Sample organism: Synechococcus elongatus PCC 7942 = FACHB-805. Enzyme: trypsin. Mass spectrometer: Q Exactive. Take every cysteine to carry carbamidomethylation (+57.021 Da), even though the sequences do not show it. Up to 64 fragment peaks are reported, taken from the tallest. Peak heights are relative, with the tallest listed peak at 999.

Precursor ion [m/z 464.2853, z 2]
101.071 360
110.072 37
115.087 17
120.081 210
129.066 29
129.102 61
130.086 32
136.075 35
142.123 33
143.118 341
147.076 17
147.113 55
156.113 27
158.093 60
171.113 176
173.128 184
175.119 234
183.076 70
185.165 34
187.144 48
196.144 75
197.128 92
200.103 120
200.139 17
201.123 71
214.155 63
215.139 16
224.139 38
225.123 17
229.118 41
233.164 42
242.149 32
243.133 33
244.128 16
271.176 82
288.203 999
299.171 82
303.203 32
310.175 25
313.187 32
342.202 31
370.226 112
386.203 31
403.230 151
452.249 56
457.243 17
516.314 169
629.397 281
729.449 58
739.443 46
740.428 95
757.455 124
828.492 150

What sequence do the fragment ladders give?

With m/z 464.2853 and charge 2+, the precursor has a neutral mass of 926.556 Da.

y ladder, starting at 19.018 for water plus a proton, read from the C-terminus:
y1 175.119: +156.101 = R
y2 288.203: +113.084 = L/I
y3 403.230: +115.027 = D
y4 516.314: +113.084 = L/I
y5 629.397: +113.083 = L/I
y6 757.455: +128.058 = Q
y7 828.492: +71.037 = A
The gap from the last y ion to the whole peptide (MH+) is 99.07, which corresponds to V

b ladder, read from the N-terminal end, beginning with a proton (1.007):
b2 171.113: +170.106 = a gap that may be A + V, or G + L/I (this step gives no order)
b3 299.171: +128.058 = Q

The matched peptide is VAQLIDLR, calculated mass 926.555 Da. Telling L from I takes more than these masses.

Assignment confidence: secure
Identified fragments: imm. Q (101.071); a2 (143.118); y1-NH3 (158.093); b2 (171.113); y1 (175.119); internal AQ (200.103); internal ID-CO (201.123); internal QL-CO (214.155); internal ID (229.118); internal QL (242.149); a3 (271.176); y2 (288.203); b3 (299.171); internal AQL (313.187); internal LID (342.202); y6-H2O^2 (370.226); y3-NH3 (386.203); y3 (403.230); y4 (516.314); y5 (629.397); y6-H2O (739.443); y6-NH3 (740.428); y6 (757.455); y7 (828.492)